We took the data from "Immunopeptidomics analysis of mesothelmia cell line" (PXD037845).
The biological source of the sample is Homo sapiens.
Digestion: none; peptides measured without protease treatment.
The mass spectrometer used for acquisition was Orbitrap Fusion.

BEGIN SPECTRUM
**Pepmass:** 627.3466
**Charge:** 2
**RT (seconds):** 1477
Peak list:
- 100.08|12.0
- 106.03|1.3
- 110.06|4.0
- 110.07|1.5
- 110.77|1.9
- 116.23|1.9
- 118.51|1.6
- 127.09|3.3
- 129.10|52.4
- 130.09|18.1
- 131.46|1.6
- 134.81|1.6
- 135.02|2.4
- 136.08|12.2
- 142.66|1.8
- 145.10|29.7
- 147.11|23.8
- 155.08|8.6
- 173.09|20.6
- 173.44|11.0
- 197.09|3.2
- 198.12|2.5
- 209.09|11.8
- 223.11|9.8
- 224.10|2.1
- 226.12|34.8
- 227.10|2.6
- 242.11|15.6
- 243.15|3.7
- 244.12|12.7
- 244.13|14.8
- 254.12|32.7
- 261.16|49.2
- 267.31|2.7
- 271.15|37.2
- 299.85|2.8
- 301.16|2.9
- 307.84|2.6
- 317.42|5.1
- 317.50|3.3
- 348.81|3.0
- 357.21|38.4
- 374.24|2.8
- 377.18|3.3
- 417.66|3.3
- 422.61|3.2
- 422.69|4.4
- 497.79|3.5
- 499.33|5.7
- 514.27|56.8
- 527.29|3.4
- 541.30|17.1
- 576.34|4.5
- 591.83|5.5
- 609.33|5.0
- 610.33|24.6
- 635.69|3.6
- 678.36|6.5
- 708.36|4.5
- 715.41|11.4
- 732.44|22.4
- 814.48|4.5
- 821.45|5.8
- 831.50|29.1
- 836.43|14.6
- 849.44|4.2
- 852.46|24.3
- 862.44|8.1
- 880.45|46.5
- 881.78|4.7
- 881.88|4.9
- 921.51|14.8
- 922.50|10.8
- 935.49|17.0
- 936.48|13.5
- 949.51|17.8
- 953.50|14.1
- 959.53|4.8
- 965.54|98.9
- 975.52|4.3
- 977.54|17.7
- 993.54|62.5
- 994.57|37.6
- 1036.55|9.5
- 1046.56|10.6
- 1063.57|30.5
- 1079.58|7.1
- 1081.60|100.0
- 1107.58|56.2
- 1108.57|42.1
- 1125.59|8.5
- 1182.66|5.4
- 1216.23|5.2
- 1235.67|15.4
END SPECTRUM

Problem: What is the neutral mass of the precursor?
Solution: Mass (neutral) 1252.679 Da, computed as (m/z − 1.00728) × 2.

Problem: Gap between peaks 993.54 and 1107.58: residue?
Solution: The gap is 114.04, which matches asparagine (N), residue mass 114.04.

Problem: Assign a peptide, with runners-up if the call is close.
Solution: ATSYVRTTINK
Certainty: 0.99

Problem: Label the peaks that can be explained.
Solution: [(129.10, "y1-H2O"), (130.09, "y1-NH3"), (136.08, "immonium Y"), (145.10, "a2"), (147.11, "y1"), (155.08, "b2-H2O"), (173.09, "b2"), (242.11, "b3-H2O"), (243.15, "y2-H2O"), (244.13, "y2-NH3"), (261.16, "y2"), (357.21, "y3-NH3"), (374.24, "y3"), (497.79, "y8(2+)"), (541.30, "y9(2+)"), (576.34, "y5"), (591.83, "y10(2+)"), (678.36, "b6"), (715.41, "y6-NH3"), (732.44, "y6"), (814.48, "y7-NH3"), (831.50, "y7"), (852.46, "a8"), (862.44, "b8-H2O"), (880.45, "b8"), (965.54, "a9"), (975.52, "b9-H2O"), (977.54, "y8-NH3"), (993.54, "b9"), (994.57, "y8"), (1079.58, "a10"), (1081.60, "y9"), (1107.58, "b10")]

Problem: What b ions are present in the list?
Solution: b2, b6, b8, b9 and b10.